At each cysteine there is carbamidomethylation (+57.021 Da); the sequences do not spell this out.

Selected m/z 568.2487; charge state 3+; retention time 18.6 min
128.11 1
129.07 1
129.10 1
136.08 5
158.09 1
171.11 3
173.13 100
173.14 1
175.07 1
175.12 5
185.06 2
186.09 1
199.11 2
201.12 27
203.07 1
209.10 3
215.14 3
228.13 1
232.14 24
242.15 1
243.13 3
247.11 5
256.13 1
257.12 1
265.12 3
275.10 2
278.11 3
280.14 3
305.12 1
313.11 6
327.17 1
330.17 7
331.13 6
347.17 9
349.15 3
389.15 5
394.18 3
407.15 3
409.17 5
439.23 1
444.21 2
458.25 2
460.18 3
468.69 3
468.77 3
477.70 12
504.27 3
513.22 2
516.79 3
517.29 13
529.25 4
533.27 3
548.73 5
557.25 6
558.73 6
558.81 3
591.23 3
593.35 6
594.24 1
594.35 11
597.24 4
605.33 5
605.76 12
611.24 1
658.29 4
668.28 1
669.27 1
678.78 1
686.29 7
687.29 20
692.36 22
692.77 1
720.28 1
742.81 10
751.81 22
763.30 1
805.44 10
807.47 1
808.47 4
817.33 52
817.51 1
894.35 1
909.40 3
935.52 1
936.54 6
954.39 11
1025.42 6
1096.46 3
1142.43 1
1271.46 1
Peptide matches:
#1 SLEYNAAHPEEDDGR, probability 0.99
Elemental formula: C70H103N21O29
Calculated monoisotopic mass: 1701.7231 Da
Error: +0.7 ppm
Measured neutral mass: 1701.724 Da
Stretches of unproven order: S1-L2, E11-D12
Peaks accounted for:
| m/z | ion |
|---|---|
| 173.13 | a2 |
| 817.33 | y7 |
| 201.12 | b2 |
| 232.14 | y2 |
| 751.81 | y13 2+ |
| 687.29 | y12 2+ |
| 605.76 | y11 2+ |
| 477.70 | y8 2+ |
| 954.39 | y8 |
| 742.81 | y13-H2O 2+ |
| 347.17 | y3 |
| 330.17 | b3 |
| 1025.42 | y9 |
| 548.73 | y10 2+ |
| 175.12 | y1 |
| 136.08 | Y immonium |
| 409.17 | y7 2+ |
| 389.15 | internal-EYN-H2O |
| 597.24 | y11-NH3 2+ |
| 209.10 | internal-AH |
| 591.23 | y5 |
| 407.15 | internal-EYN |
| 349.15 | internal-YNA |
| 243.13 | internal-LE |
| 468.69 | y8-H2O 2+ |
| 1096.46 | y10 |
| 280.14 | internal-AAH |
| 394.18 | internal-NAAH |
| 215.14 | internal-LE-CO |
| 278.11 | internal-YN |
| 513.22 | y9 2+ |
| 186.09 | internal-NA |
| 158.09 | y1-NH3 |
| 720.28 | y6 |
| 257.12 | internal-NAA |
Likely interfering peptide: DSQISTTVER (2+, m/z 568.28): b2 203.07, b3 331.13, b4 444.21, y5 605.33, y6 692.36, y7 805.44

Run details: Species: Psylliodes chrysocephalus. Sample details: material: whole body, adult females (pool of 4). The protein sample was treated with trypsin for digestion. Mass spectrometer: Q Exactive. Fragmentation method: HCD.